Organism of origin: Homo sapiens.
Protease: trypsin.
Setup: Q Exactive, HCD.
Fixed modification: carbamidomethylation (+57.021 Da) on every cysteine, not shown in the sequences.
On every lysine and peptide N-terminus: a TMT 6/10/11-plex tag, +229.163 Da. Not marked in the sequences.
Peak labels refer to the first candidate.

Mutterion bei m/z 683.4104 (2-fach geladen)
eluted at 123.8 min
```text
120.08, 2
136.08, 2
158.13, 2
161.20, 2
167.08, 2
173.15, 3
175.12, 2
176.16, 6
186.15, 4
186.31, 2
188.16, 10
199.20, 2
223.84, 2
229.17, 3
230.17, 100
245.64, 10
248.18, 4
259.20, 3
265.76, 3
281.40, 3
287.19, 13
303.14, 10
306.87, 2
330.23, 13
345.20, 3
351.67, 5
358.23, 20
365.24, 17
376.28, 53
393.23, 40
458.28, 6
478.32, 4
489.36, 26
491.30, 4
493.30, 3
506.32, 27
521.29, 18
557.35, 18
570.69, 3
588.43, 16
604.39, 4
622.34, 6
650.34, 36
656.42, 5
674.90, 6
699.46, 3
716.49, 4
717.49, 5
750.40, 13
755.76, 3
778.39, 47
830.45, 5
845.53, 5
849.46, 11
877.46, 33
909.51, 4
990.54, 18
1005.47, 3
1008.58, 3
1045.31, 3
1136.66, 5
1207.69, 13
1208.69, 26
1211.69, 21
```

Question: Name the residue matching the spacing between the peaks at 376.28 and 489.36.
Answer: Gap of 113.08 observed, consistent with residue mass 113.08 for leucine or isoleucine (L/I).

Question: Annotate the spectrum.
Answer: cleaved tag at 230.17; y1 at 376.28; b5 at 778.39; b4 at 650.34; b6 at 877.46; y2 at 489.36; b2 at 358.23; b3 at 521.29; b7 at 990.54; y3 at 588.43; a2 at 330.23; b1 at 287.19; a5 at 750.40; a6 at 849.46; precursor-NH3++ at 674.90; a4 at 622.34; y5 at 845.53; y4 at 716.49; a1 at 259.20; y4-NH3 at 699.46; a3 at 493.30; immonium Y at 136.08

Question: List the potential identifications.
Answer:
- GAYEQVIK (very high)